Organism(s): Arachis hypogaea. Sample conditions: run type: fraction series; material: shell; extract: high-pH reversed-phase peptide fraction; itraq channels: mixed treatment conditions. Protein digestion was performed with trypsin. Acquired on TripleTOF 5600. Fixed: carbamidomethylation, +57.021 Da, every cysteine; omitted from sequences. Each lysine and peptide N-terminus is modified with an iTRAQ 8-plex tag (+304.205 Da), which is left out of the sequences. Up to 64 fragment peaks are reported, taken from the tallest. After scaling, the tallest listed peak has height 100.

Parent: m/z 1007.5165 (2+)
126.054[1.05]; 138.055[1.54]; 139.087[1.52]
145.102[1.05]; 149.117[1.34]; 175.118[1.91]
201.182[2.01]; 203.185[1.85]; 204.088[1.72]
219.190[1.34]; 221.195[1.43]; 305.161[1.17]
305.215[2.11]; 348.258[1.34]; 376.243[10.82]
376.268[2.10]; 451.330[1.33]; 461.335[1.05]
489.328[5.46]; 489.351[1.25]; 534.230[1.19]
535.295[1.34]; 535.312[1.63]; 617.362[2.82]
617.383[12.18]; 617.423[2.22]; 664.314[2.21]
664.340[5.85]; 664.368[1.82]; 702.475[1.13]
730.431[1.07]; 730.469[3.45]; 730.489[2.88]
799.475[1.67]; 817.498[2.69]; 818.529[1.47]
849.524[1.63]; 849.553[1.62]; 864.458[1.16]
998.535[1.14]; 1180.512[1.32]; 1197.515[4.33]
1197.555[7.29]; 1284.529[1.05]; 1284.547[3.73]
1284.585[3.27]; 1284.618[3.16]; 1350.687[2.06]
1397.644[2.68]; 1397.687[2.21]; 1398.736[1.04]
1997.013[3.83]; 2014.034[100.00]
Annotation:
175.12  y1
535.30  y4
664.34  y5
1197.56  y10
1284.59  y11
1397.69  y12
376.24  b1
489.33  b2
617.38  b3
730.47  b4
817.50  b5
1350.69  b10
305.16  y2-NH3
1180.51  y10-NH3
348.26  a1
461.34  a2
702.48  a4
998.54  prec-H2O^2+
2014.03  prec
Possible peptides:
#1 ALQISPGTYDENVFR [0.99]
Mods: only the fixed ones; Formula: C83[13C]7H140N23[15N]O28; Theoretical neutral mass: 2013.0474 Da; Precursor error: -14.4 ppm; Backbone bonds with an ion: 8 of 14; Residues the ladder does not order: P6-D10, N12-F14